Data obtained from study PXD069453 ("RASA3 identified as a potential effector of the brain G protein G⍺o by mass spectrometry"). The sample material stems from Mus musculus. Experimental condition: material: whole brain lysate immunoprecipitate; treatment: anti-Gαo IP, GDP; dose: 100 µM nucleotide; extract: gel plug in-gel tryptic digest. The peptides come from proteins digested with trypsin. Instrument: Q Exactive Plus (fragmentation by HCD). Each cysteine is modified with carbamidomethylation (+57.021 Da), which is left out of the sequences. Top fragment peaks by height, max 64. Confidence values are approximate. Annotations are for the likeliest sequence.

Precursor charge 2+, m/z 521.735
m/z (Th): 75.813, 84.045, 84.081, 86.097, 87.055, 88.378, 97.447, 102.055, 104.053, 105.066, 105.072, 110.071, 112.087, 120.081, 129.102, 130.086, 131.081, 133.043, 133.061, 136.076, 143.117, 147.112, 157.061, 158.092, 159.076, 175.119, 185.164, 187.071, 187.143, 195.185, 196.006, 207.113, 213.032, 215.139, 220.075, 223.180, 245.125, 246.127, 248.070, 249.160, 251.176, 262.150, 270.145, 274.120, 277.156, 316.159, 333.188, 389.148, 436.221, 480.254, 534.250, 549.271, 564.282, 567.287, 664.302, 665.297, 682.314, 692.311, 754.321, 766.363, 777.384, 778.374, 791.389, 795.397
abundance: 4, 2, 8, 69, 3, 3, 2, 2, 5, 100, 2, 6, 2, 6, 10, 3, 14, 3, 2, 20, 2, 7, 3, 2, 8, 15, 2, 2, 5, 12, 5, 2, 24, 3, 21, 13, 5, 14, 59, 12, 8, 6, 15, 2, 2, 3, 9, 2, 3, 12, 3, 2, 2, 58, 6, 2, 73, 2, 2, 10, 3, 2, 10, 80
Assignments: 175.119: y1, 262.150: y2, 333.188: y3, 480.254: y4, 567.287: y5, 682.314: y6, 795.397: y7, 248.070: b2, 158.092: y1-NH3, 245.125: y2-NH3, 316.159: y3-NH3, 549.271: y5-H2O, 664.302: y6-H2O, 777.384: y7-H2O, 778.374: y7-NH3, 220.075: a2, 131.081: int(AS-CO), 159.076: int(AS), 246.127: int(CL-CO), 274.120: int(CL), 389.148: int(CLD), 86.097: imm. L/I, 112.087: imm. R-NH3, 120.081: imm. F, 133.043: imm. C(cam)
Call: SCLDSFASR
Est. probability: 99%
PTMs: only the fixed ones; Calculated mass: 1041.4549 Da; Matched intensity: 60%; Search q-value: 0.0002; Source protein: Chaperone Ric-8A (Ric8a, Q3TIR3)